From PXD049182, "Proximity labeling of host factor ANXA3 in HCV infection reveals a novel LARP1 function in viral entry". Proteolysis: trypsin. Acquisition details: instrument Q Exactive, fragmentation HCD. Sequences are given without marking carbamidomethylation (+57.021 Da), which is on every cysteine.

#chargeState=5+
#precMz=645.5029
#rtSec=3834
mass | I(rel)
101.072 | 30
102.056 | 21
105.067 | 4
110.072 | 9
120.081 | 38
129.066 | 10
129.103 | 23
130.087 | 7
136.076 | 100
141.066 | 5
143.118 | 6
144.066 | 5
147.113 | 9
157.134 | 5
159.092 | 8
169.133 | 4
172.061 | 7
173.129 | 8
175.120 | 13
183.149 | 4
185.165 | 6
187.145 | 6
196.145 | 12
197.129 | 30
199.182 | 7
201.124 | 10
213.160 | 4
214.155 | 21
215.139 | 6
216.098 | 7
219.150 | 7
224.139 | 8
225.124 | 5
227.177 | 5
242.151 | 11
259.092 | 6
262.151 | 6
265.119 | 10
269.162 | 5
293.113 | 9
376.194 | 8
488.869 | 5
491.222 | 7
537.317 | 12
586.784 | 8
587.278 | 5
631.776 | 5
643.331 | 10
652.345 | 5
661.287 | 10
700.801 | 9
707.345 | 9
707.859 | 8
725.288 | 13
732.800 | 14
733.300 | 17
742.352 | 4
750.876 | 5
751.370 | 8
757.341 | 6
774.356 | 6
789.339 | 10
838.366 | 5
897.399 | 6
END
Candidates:
1. QLYEEEIRELQSQISDTSVVLSM(ox)DNSR with a calcium ion in place of two protons (+37.947 Da); the site is not settled (40%)
Peak annotations: 101.072 is a(1), 102.056 is immonium E, 136.076 is immonium Y, 173.129 is IS-CO internal, 175.120 is y(1), 185.165 is VL-CO internal, 201.124 is IS internal, 213.160 is VL internal, 214.155 is a(2), 216.098 is QS internal, 224.139 is b(2)-H2O, 225.124 is b(2)-NH3, 242.151 is b(2), 259.092 is EE internal, 262.151 is y(2), 265.119 is YE-CO internal, 293.113 is YE internal, 376.194 is y(3), 491.222 is y(4), 586.784 is b(9)-H2O^2, 587.278 is b(9)-NH3^2, 643.331 is b(10)-H2O^2, 661.287 is y(6)-CH4SO, 700.801 is y(13)-CH4SO^2, 707.345 is b(11)-H2O^2, 725.288 is y(6), 732.800 is y(13)^2, 733.300 is y(13)^2 iso1, 750.876 is b(12)-H2O^2, 751.370 is b(12)-NH3^2, 757.341 is y(14)-CH4SO^2, 789.339 is y(14)^2, 838.366 is y(7)